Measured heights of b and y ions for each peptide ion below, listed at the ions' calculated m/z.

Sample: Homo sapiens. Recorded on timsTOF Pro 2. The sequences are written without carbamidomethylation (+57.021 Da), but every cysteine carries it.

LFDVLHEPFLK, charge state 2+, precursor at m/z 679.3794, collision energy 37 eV
376.187/999 b3
475.255/340 b4
504.318/603 y4
633.361/70 y5
725.398/280 b6
770.420/719 y6
854.441/410 b7
883.504/431 y7
951.493/249 b8
982.572/326 y8
1097.599/312 y9
1098.562/407 b9
1211.646/242 b10

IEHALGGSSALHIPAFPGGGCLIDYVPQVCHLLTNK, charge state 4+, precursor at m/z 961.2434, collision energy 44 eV
362.203/508 y3
380.193/51 b3
451.230/628 b4
462.233/794 b10^2+
564.314/685 b5
587.304/919 b12^2+
605.324/634 y10^2+
621.336/474 b6
643.846/702 b13^2+
678.357/320 b7
725.430/457 y6
727.891/811 b15^2+
765.389/303 b8
801.425/480 b16^2+
852.421/514 b9
878.462/737 b18^2+
923.458/422 b10
935.484/525 b20^2+
984.530/240 y8
1015.499/514 b21^2+
1015.514/428 y17^2+
1036.542/257 b11
1044.024/559 y18^2+
1072.041/771 b22^2+
1072.535/314 y19^2+
1121.061/166 y20^2+
1128.583/605 b23^2+
1186.097/782 b24^2+
1194.596/480 y21^2+
1209.641/999 y10
1278.641/537 y23^2+
1286.685/491 b13
1471.773/80 y12

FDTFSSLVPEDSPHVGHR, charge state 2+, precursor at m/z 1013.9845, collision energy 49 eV
364.150/582 b3
369.199/410 y3
468.268/476 y4
511.219/602 b4
598.251/357 b5
685.283/522 b6
702.379/225 y6
789.411/906 y7
897.435/628 b8
904.438/509 y8
1130.534/999 y10
1229.602/470 y11
1516.750/589 y14

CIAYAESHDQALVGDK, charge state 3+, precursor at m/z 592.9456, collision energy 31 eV
418.230/242 y4
508.222/275 b4
531.314/292 y5
535.267/541 y10^2+
599.789/289 y11^2+
602.351/378 y6
635.307/325 y12^2+
716.839/262 y13^2+
730.409/163 y7
752.357/999 y14^2+
845.436/222 y8
982.495/349 y9
1069.527/322 y10

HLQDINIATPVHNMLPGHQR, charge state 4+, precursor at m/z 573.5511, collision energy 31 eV
494.236/442 b4
497.258/823 y4
545.272/442 y9^2+
594.311/999 y5
607.320/423 b5
643.333/538 y11^2+
693.857/366 y12^2+
707.395/523 y6
721.363/352 b6
834.447/43 b7
838.435/371 y7
952.478/276 y8
1006.532/323 b9